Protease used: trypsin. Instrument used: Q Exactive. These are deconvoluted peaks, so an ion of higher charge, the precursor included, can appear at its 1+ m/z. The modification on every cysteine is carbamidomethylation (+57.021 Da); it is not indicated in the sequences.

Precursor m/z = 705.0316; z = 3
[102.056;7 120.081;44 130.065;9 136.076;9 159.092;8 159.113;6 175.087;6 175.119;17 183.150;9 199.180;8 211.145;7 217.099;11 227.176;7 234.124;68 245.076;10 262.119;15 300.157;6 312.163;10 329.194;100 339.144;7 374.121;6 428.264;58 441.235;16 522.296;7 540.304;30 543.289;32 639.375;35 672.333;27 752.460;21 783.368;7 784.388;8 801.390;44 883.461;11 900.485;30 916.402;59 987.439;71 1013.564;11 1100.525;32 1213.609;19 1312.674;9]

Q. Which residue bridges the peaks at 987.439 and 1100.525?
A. Measured gap 113.086 versus residue mass 113.084: a match to leucine or isoleucine (L/I).

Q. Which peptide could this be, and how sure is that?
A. NFPLTEVVILADEEDVPGR
P(correct): 0.99

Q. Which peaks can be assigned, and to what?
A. 329.194 = y3, 987.439 = y9, 234.124 = a2, 916.402 = y8, 428.264 = y4, 120.081 = immonium F, 639.375 = int(PLTEVV), 1100.525 = y10, 543.289 = y5, 900.485 = b8, 540.304 = int(PLTEV), 672.333 = y6, 1213.609 = y11, 175.119 = y1, 441.235 = int(PLTE), 262.119 = b2, 1013.564 = b9, 883.461 = b8-NH3, 245.076 = int(DE), 1312.674 = y12, 183.150 = int(PL-CO), 199.180 = int(IL-CO), 784.388 = b7-NH3, 227.176 = int(IL), 783.368 = y7-H2O, 211.145 = int(PL), 102.056 = immonium E, 300.157 = int(LAD), 374.121 = int(DEE)